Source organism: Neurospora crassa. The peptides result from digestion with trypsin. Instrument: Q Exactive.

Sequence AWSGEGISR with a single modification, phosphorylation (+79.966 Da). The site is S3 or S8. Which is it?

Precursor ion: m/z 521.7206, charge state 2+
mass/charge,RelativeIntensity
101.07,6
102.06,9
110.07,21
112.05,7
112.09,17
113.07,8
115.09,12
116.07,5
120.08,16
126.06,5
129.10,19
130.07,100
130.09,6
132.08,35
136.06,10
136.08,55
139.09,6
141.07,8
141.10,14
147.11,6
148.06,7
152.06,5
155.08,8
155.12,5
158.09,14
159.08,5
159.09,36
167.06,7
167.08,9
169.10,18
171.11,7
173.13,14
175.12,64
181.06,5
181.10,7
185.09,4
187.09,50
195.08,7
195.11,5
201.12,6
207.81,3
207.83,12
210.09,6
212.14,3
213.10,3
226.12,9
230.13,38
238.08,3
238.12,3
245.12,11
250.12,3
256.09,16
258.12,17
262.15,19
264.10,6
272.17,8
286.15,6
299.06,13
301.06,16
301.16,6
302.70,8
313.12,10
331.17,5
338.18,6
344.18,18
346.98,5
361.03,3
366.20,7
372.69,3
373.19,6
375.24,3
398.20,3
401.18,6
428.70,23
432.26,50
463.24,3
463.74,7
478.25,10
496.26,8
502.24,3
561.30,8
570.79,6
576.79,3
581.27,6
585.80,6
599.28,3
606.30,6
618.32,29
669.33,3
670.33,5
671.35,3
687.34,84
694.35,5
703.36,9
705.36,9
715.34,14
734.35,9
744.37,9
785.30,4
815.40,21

The location is S3: AWS[+79.9663]GEGISR. On the basis of y2 at 262.15, y4 at 432.26 and y6 at 618.32, the site that fits is S3, not S8.

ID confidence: near certain
Labelled peaks:
  102.06 imm. E
  112.09 imm. R-NH3
  158.09 y1-NH3
  159.09 imm. W
  175.12 y1
  230.13 a2
  245.12 y2-NH3
  258.12 b2
  262.15 y2
  344.18 y7-H3PO4^2+
  375.24 y3
  432.26 y4
  561.30 y5
  618.32 y6
  687.34 y7-H3PO4